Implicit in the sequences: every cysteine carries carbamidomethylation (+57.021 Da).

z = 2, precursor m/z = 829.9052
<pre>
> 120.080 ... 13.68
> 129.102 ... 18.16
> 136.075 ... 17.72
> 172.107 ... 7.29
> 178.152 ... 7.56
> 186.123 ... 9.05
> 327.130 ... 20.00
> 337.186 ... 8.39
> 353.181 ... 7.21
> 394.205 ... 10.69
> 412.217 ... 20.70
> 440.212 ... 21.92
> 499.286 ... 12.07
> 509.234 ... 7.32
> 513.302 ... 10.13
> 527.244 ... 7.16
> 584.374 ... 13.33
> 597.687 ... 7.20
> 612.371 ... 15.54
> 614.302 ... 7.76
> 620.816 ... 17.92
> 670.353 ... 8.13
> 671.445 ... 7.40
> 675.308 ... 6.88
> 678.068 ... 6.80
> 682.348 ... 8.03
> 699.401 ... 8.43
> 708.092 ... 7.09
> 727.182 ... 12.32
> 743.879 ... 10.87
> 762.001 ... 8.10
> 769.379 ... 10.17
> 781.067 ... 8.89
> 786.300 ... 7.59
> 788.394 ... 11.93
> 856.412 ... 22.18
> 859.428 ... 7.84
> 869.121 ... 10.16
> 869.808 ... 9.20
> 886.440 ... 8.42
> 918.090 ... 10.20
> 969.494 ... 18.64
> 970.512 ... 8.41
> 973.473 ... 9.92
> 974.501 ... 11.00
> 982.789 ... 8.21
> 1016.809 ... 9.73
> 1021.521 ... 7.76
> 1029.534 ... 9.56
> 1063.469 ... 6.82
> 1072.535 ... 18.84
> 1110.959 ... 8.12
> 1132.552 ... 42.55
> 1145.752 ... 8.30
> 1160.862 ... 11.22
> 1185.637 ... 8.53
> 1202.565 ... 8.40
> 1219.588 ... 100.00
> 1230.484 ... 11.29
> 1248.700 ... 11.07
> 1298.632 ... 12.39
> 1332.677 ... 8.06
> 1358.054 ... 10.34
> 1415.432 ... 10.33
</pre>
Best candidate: DGPGLSYLSSHIANVE
Estimated probability: 0.99
Not ruled out: none in contention
Share of listed intensity explained: 42%
Source protein: Gelsolin (GSN, Q3SX14)
Neutral mass: 1657.796 Da
Order not shown by the fragments: D1-G2, P3-G4, H11-I12, N14-E16
Peak assignments:
136.075: Imm-Y
327.130: b(4)
412.217: a(5)
440.212: b(5)
509.234: b(6)-18
527.244: b(6)
614.302: b(12)^2
682.348: y(6)
743.879: y(14)^2
769.379: y(7)
856.412: y(8)
969.494: y(9)
1132.552: y(10)
1202.565: y(11)-17
1219.588: y(11)
1298.632: b(13)
1332.677: y(12)

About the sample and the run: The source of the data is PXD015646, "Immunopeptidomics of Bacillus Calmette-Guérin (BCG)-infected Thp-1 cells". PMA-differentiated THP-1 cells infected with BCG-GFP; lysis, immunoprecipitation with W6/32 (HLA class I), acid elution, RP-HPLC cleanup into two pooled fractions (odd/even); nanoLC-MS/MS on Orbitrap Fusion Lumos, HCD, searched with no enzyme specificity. Sample details: organism: Homo sapiens infected with Mycobacterium bovis BCG; strain: THP-1; material: macrophage-like cells (PMA-differentiated); treatment: infection with BCG-GFP; extract: HLA class I-bound peptides (W6/32 immunoprecipitation); fraction: pooled odd HPLC fractions. Note that the peptides were measured with no protease digestion. Note that the instrument was Orbitrap Fusion Lumos.